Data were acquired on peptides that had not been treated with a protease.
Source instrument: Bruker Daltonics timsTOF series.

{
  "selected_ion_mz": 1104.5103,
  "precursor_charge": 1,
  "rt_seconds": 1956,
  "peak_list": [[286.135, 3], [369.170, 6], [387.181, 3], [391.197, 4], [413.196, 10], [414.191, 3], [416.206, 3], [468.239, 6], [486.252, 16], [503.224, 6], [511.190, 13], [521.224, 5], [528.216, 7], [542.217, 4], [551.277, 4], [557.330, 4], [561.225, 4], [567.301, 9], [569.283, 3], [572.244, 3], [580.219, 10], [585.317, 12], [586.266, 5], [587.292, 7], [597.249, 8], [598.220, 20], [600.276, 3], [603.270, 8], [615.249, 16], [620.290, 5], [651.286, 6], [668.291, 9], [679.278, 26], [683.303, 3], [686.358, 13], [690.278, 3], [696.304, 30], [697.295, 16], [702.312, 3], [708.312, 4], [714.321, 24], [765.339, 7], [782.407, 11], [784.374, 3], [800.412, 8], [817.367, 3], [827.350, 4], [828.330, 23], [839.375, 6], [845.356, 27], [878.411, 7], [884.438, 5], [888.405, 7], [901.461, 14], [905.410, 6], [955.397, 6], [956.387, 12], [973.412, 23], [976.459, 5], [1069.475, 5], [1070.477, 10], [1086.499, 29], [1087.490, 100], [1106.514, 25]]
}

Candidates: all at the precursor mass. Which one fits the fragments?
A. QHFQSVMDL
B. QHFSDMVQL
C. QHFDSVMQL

Option C. b and y ions matched in the spectrum: 4 for A, 6 for B and 9 for C.

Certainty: 99%
Interpreted peaks: 391.197: y3, 413.196: b3, 511.190: b4-NH3, 528.216: b4, 597.249: b5-H2O, 598.220: b5-NH3, 615.249: b5, 696.304: b6-H2O, 697.295: b6-NH3, 714.321: b6, 817.367: a7, 827.350: b7-H2O, 828.330: b7-NH3, 839.375: y7, 845.356: b7, 955.397: b8-H2O, 956.387: b8-NH3, 973.412: b8, 976.459: y8, 1086.499: precursor-H2O, 1087.490: precursor-NH3